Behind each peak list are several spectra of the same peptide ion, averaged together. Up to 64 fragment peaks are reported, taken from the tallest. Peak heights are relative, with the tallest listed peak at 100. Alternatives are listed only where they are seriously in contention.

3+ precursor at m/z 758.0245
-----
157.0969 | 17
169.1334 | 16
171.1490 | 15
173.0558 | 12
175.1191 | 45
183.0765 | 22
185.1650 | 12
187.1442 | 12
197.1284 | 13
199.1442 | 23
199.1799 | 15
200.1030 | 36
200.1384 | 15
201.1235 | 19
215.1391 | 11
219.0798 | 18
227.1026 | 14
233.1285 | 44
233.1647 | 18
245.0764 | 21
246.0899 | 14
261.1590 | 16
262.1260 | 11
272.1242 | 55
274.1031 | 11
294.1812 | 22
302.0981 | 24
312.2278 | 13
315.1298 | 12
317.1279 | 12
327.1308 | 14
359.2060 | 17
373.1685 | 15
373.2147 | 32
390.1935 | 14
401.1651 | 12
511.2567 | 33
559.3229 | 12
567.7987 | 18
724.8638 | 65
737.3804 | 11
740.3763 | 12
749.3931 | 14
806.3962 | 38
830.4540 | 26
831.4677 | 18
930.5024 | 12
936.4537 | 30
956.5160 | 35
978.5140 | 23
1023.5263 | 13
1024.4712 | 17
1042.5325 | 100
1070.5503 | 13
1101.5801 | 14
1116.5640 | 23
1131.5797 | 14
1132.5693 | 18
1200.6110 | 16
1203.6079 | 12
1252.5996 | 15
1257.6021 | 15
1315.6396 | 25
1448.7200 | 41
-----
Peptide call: VGDEPYYPVNDNKNMELFK (confidence 0.90)
Mods: none; Calculated monoisotopic mass: 2271.0518 Da; Intensity explained: 25%; Bonds covered: 8 of 18
Fragment matches: 157.10 -> b2; 272.12 -> b3; 294.18 -> y2; 302.10 -> int. GDE; 373.17 -> a4; 401.17 -> b4; 724.86 -> y12 2+; 806.40 -> y13 2+; 936.45 -> y15 2+; 1023.53 -> y8; 1252.60 -> y10; 1448.72 -> y12

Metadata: Sample: Escherichia coli. Frag. method: HCD.